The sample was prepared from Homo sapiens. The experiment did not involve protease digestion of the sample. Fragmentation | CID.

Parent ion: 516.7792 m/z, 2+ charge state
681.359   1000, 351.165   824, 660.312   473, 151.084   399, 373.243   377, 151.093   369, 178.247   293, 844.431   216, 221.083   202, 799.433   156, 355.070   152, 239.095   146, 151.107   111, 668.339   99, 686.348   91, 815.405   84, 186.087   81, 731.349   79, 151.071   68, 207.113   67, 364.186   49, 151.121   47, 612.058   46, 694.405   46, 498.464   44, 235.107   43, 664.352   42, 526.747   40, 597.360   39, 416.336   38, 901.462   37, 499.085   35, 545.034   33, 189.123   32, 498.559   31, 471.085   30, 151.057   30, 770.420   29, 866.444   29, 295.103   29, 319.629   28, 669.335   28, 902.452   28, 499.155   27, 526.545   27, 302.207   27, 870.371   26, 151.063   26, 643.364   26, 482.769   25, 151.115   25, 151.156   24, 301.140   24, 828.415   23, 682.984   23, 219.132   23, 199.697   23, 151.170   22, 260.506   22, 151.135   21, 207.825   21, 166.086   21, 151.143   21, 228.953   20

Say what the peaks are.
189.12 [y2 +GL], 302.21 [y3 +I], 373.24 [y4 +A], 770.42 [y7 +PNW], 660.31 [b5], 731.35 [b6 +A], 844.43 [b7 +I], 901.46 [b8 +G]

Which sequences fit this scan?
1) VYPNWAIGL, very high
Likely also present: VYTFGLGQF, charge 2, m/z 516.26; its peaks: 166.09 [y1], 351.17 [y3], 364.19 [b3], 668.34 [y6], 681.36 [b6], 866.44 [b8]